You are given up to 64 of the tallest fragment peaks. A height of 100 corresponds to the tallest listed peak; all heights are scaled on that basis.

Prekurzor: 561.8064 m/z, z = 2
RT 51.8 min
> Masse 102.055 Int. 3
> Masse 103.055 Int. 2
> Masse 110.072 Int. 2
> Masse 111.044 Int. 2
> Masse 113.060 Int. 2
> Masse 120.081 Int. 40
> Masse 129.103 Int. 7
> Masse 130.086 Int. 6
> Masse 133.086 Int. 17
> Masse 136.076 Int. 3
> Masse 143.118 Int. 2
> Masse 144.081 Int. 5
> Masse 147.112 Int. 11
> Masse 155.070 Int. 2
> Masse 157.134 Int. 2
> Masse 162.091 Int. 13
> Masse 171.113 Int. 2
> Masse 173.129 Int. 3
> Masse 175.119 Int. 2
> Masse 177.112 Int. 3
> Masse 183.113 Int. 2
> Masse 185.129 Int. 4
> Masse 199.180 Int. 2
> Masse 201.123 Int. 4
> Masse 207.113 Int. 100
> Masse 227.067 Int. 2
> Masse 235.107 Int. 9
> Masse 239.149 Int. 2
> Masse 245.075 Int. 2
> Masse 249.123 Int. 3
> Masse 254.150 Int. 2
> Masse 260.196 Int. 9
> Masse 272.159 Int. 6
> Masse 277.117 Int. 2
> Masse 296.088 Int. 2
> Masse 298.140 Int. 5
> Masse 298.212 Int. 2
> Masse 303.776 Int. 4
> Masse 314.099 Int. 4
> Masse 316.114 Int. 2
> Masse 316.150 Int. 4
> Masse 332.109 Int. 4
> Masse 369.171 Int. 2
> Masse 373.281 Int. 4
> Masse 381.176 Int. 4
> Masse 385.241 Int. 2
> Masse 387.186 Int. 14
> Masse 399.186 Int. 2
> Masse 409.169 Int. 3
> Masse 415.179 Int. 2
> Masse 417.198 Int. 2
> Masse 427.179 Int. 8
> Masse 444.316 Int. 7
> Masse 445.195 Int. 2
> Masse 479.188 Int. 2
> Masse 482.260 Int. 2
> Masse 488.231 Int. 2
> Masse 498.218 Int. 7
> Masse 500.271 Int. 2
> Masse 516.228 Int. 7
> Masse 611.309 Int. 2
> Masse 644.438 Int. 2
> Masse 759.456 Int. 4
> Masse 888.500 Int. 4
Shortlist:
- SFEDSIALIK | confident, 99%
Chemical formula: C51H83N11O17 | Monoisotopic mass: 1121.5968 Da | Precursor mass error: +1.3 ppm | Intensity explained: 71% | Bonds covered: 7 of 9 | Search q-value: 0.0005 | Source protein: Ferritin light chain (Fer2LCH, Q9VA83) | Precursor neutral mass: 1121.598 Da
Assigned peaks: 147.112 is y_1 | 260.196 is y_2 | 373.281 is y_3 | 444.316 is y_4 | 644.438 is y_6 | 759.456 is y_7 | 888.500 is y_8 | 235.107 is b_2 | 129.103 is y_1-H2O | 130.086 is y_1-NH3 | 207.113 is a_2 | 157.134 is internal-IA-CO | 173.129 is internal-SI-CO | 183.113 is internal-SI-H2O | 185.129 is internal-IA | 201.123 is internal-SI | 227.067 is internal-ED-H2O | 245.075 is internal-ED | 249.123 is internal-FE-CO | 254.150 is internal-SIA-H2O | 272.159 is internal-SIA | 277.117 is internal-FE | 298.140 is internal-DSI-H2O | 298.212 is internal-IAL | 314.099 is internal-EDS-H2O | 316.150 is internal-DSI | 332.109 is internal-EDS | 385.241 is internal-SIAL | 387.186 is internal-DSIA | 445.195 is internal-EDSI | 102.055 is immonium E | 120.081 is immonium F

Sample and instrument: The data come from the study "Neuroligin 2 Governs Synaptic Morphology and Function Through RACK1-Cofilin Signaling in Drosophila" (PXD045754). Sample source (organism): Drosophila melanogaster. Sample details: extract: affinity pull-down. The enzyme used for digestion was trypsin. The instrument was Q Exactive, and the fragmentation method was HCD.